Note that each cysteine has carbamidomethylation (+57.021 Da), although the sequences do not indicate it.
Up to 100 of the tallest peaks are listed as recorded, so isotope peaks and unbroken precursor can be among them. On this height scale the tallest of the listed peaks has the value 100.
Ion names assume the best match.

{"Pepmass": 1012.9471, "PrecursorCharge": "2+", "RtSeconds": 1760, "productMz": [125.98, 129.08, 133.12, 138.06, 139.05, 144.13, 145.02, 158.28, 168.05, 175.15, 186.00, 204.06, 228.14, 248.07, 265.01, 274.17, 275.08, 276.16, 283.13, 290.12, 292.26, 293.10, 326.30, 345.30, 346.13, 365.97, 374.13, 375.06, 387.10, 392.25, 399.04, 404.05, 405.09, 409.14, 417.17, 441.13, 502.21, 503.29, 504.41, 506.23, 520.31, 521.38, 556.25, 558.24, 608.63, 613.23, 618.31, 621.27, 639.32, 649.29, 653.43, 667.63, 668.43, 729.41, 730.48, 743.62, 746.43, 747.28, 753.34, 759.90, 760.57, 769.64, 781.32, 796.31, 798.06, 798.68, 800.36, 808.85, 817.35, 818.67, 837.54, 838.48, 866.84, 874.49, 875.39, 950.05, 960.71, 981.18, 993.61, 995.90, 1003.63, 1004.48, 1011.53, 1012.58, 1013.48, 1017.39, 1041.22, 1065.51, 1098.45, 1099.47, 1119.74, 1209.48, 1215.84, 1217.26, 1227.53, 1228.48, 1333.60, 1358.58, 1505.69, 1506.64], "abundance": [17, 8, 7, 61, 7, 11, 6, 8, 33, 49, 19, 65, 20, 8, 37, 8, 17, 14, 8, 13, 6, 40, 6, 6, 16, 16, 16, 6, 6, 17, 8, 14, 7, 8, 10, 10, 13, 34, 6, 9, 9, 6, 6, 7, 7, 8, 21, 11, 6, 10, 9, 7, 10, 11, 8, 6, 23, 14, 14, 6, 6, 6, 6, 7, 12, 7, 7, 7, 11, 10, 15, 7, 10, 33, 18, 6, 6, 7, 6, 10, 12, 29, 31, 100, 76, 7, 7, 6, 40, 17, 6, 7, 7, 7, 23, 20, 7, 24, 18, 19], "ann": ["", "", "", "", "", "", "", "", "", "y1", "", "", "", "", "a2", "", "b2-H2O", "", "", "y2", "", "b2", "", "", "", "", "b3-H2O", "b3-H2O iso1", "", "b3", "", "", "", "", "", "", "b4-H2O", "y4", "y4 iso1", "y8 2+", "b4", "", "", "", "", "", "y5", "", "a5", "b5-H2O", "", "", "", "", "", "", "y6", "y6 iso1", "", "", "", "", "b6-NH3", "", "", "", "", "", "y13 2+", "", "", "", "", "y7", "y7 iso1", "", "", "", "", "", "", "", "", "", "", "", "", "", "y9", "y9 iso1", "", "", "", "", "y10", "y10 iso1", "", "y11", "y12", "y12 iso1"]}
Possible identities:
1. EYVQFMESHQQN[+0.9840]VNDR, 0.80
2. EYVQFMESHQQNVN[+0.9840]DR, 0.15
The fragments leave the site open.
Neutral mass: 2023.880 Da

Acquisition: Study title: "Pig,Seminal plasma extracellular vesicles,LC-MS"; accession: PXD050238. The biological material was derived from Sus scrofa domesticus. Conditions of this sample: strain: Yorkshire; material: seminal plasma extracellular vesicles; extract: ultracentrifugation-isolated vesicles, urea lysis, FASP trypsin digest. Protease used: trypsin. Fragmentation: HCD; instrument: Orbitrap Fusion. Fragments were measured at unit resolution, so match them within 0.5 m/z.